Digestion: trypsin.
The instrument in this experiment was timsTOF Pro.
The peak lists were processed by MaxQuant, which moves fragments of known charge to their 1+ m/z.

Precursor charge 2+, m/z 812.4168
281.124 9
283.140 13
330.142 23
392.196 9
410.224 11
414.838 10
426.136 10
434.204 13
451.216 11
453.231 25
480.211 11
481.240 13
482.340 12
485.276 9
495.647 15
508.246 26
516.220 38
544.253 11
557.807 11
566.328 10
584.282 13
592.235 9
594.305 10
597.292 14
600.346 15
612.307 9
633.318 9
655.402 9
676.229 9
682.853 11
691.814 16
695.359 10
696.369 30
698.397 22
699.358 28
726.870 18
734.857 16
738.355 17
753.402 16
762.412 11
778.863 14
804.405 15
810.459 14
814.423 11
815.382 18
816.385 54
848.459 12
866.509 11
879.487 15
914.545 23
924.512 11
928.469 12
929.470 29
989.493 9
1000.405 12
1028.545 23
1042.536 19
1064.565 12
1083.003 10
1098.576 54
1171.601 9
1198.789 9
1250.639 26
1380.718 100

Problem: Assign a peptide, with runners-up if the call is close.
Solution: VGSPNAAVLWLWSSH, 99%

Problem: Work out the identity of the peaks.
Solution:
- 330.142: y3
- 516.220: y4
- 815.382: y6
- 928.469: y7
- 1098.576: y9
- 1380.718: y12
- 597.292: b7
- 696.369: b8
- 633.318: y11-18^2
- 508.246: b6-18
- 283.140: int(PNA)
- 566.328: int(PNAAVL)

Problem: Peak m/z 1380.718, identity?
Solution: What appears at m/z 1380.718 is y12, namely the last 12 residues (PNAAVLWLWSSH), charge 1+.

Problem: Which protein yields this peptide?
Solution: Sulfhydryl oxidase 1 (QSOX1, O00391), residues 467 to 481.

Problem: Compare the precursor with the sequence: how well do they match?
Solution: The calculated value is m/z 812.4175, and the resulting error is -0.9 ppm.

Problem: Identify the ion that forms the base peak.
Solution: mz=1380.718; ion=y12; description=the last 12 residues (PNAAVLWLWSSH), charge 1+